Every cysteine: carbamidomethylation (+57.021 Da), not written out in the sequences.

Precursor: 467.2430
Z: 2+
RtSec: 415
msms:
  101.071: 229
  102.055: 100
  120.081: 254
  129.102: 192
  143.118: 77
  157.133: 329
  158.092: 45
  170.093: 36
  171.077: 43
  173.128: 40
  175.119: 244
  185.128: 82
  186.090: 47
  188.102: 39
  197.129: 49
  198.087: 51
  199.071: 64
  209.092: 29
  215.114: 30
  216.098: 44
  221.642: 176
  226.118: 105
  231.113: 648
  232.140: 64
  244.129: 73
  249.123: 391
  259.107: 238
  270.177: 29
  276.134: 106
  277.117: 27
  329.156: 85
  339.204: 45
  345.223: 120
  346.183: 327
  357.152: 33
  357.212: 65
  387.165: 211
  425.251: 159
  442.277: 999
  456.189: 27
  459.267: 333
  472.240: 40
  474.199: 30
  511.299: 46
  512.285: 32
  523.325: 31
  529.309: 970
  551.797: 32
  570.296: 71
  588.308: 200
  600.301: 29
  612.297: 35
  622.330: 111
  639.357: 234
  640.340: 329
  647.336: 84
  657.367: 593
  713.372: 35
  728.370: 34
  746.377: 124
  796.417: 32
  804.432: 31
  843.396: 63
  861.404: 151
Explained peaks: 175.12 (y_1+), 345.22 (y_3+), 442.28 (y_4+), 221.64 (y_4++), 529.31 (y_5+), 657.37 (y_6+), 804.43 (y_7+), 277.12 (b_2+), 158.09 (y_1-NH3+), 425.25 (y_4-NH3+), 511.30 (y_5-H2O+), 512.29 (y_5-NH3+), 639.36 (y_6-H2O+), 640.34 (y_6-NH3+), 259.11 (b_2-H2O+), 387.17 (b_3-H2O+), 474.20 (b_4-H2O+), 102.06 (a_1+), 249.12 (a_2+), 188.10 (int QS-CO), 198.09 (int QS-H2O), 216.10 (int QS), 276.13 (int FQ), 101.07 (immonium Q), 120.08 (immonium F)
First choice: EFQSPGLR
Reliability: 0.98
Mods: none
Chemical formula: C41H64N12O13
Calculated monoisotopic mass: 932.4716 Da
Matched intensity: 59%
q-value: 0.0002
Precursor neutral mass: 932.471 Da

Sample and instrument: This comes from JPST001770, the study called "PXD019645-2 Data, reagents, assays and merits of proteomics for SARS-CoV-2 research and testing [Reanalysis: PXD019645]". The digesting enzyme was trypsin. Recorded on Orbitrap Fusion Lumos.